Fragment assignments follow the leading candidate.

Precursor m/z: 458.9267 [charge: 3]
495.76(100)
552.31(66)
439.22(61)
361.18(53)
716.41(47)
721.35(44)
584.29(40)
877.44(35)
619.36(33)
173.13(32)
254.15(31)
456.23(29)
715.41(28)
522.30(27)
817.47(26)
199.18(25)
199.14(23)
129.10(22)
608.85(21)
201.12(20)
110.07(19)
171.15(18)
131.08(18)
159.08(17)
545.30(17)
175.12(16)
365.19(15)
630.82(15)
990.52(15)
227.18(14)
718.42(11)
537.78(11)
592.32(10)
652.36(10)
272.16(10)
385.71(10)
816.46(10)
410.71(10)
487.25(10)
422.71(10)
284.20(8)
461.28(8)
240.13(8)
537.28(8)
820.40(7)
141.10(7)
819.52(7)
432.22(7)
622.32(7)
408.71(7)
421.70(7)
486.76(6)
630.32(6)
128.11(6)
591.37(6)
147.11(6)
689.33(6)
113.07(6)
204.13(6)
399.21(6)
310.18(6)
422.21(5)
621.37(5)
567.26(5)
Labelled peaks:
m/z 175.12: y1
m/z 399.21: y3
m/z 456.23: y4
m/z 584.29: y5
m/z 721.35: y6
m/z 361.18: y6^2+
m/z 410.71: y7^2+
m/z 877.44: y8
m/z 439.22: y8^2+
m/z 990.52: y9
m/z 495.76: y9^2+
m/z 552.31: y10^2+
m/z 608.85: y11^2+
m/z 652.36: y12^2+
m/z 159.08: b2
m/z 272.16: b3
m/z 567.26: y5-17
m/z 486.76: y9-18^2+
m/z 487.25: y9-17^2+
m/z 254.15: b3-18
m/z 131.08: a2
m/z 199.18: internal LL-28
m/z 227.18: internal LL
m/z 284.20: internal LLG
m/z 365.19: internal VHQ
m/z 422.21: internal GVHQ
m/z 110.07: imm(H)
Ranking: {"ASLLLGVHQGHSR": 0.99}
Elemental formula: C59H99N21O17
Precursor error: +4.0 ppm
Bond coverage: 11 of 12
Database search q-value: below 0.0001
Protein match: Sulfatase (Amuc_0953, B2UQQ0)
Position in protein: 570-582
Neutral mass: 1373.758 Da
Likely co-fragmented peptide: VTGIIQER, charge 2, m/z 458.27; its peaks: b2 201.12, y3 432.22, y4 545.30, y6 715.41, y7 816.46

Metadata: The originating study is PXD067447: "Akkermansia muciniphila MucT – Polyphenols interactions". This one is from Akkermansia muciniphila ATCC BAA-835. Protease used: trypsin. Acquisition: HCD on Orbitrap Exploris 480.